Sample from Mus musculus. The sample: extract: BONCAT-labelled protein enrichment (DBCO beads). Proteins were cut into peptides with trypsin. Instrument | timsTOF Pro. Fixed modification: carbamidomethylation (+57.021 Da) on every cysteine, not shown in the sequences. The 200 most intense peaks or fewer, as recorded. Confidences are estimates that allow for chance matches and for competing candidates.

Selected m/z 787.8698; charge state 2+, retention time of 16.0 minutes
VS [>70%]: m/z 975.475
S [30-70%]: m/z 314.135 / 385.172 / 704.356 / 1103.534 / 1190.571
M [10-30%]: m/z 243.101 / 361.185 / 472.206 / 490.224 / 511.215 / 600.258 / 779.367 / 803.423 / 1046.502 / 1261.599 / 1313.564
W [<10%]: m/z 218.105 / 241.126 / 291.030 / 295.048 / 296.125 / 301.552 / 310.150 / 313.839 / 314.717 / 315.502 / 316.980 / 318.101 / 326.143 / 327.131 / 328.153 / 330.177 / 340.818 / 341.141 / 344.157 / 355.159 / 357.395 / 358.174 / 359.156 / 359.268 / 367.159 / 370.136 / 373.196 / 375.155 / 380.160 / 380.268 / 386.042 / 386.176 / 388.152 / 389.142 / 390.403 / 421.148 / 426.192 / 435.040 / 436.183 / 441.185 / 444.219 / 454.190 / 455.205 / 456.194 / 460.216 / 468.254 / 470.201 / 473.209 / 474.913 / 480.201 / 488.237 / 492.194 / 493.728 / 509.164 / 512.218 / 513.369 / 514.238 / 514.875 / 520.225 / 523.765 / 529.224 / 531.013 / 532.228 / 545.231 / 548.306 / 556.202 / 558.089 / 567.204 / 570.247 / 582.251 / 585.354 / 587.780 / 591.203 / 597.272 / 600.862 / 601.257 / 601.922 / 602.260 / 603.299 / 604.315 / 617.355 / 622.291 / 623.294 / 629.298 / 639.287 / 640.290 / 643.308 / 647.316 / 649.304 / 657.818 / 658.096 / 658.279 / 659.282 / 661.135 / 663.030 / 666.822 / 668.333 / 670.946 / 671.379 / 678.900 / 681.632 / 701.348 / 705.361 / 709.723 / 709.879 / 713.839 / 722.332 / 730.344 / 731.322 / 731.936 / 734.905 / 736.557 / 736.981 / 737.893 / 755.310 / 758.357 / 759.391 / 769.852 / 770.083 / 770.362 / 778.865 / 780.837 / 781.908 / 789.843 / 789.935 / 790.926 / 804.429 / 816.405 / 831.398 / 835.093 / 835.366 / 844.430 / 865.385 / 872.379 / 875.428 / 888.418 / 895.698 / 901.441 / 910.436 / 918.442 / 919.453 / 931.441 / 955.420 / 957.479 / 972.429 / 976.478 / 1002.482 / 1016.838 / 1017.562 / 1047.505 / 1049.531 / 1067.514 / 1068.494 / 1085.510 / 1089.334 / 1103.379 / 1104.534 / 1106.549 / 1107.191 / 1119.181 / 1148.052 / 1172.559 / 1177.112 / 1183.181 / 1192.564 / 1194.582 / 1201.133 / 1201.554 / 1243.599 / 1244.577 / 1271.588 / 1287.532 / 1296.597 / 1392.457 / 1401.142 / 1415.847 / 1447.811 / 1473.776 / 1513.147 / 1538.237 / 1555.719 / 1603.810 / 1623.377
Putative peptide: (+42.01)-AEAASGAGDVTLEGER
Confidence: 0.99
Close rivals: none found
Molecular formula: C63H103N19O28
Calculated monoisotopic mass: 1573.7220 Da
Mass error: +1.9 ppm
Bonds covered: 13 of 15
From protein: Anoctamin-8 (Ano8, Q6PB70)
Position in protein: 2-17
Taxon: Mus musculus
Order not fixed by the main ion series: A1-E2, E15-R16
What each peak is: b(2)+ = 243.101; b(3)-H2O+ = 296.125; b(3)+ = 314.135; y(3)-NH3+ = 344.157; internal EAAS = 359.156; y(3)+ = 361.185; b(4)-H2O+ = 367.159; b(4)+ = 385.172; b(4)+ iso1 = 386.176; b(5)-H2O+ = 454.190; b(5)+ = 472.206; b(5)+ iso1 = 473.209; y(9)++ = 488.237; y(4)+ = 490.224; b(6)-H2O+ = 511.215; b(6)-H2O+ iso1 = 512.218; y(10)++ = 523.765; b(6)+ = 529.224; b(7)-H2O+ = 582.251; b(7)+ = 600.258; b(7)+ iso1 = 601.257; b(7)+ iso2 = 602.260; y(5)+ = 603.299; y(13)-H2O++ = 622.291; y(14)-H2O++ = 657.818; y(14)++ = 666.822; y(6)+ = 704.356; y(6)+ iso1 = 705.361; y(15)-H2O++ = 722.332; p-H2O++ = 778.865; p-NH3++ = 779.367; y(7)+ = 803.423; y(7)+ iso1 = 804.429; y(8)-NH3+ = 901.441; y(8)+ = 918.442; y(8)+ iso1 = 919.453; y(9)-H2O+ = 957.479; b(11)+ = 972.429; y(9)+ = 975.475; y(9)+ iso1 = 976.478; y(10)+ = 1046.502; y(10)+ iso1 = 1047.505; b(12)-H2O+ = 1067.514; b(12)+ = 1085.510; y(11)+ = 1103.534; y(11)+ iso1 = 1104.534; y(12)-H2O+ = 1172.559; y(12)+ = 1190.571; y(13)-H2O+ = 1243.599; y(13)-NH3+ = 1244.577; y(13)+ = 1261.599; b(14)+ = 1271.588